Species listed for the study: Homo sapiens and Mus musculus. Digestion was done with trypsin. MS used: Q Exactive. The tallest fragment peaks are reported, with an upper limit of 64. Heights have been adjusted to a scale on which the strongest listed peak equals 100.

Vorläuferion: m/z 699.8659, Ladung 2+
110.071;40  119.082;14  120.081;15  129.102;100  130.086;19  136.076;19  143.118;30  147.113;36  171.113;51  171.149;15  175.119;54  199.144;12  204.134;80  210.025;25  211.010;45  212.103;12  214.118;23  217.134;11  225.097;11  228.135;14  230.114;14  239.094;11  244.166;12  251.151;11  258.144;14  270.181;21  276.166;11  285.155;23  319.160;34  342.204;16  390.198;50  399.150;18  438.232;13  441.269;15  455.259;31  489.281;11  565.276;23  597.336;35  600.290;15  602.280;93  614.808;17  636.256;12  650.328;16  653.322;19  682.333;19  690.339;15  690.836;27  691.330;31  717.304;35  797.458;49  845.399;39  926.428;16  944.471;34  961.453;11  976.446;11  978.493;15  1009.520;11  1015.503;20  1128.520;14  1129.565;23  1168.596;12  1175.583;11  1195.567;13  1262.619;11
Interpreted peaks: 129.10 (y1-H2O) | 130.09 (y1-NH3) | 143.12 (a2) | 147.11 (y1) | 171.11 (b2) | 204.13 (y2) | 214.12 (int VN) | 270.18 (b3) | 285.16 (int VNA) | 319.16 (y3) | 390.20 (y4) | 399.15 (int DPDA) | 438.23 (b5-NH3) | 455.26 (b5) | 565.28 (y11^2) | 602.28 (y6) | 614.81 (y12^2) | 717.30 (y7) | 797.46 (b8) | 845.40 (y8) | 944.47 (y9) | 1009.52 (b10) | 1015.50 (y10)
Leading candidate: GIVNAVKDPDAN[Deamidated]GK (near certain, 99%)
Mods: deamidation on N12
Monoisotopic mass: 1397.7151 Da
Matched intensity: 54%
Organism: Homo sapiens
Order not fixed by the main ion series: G1-I2, P9-D10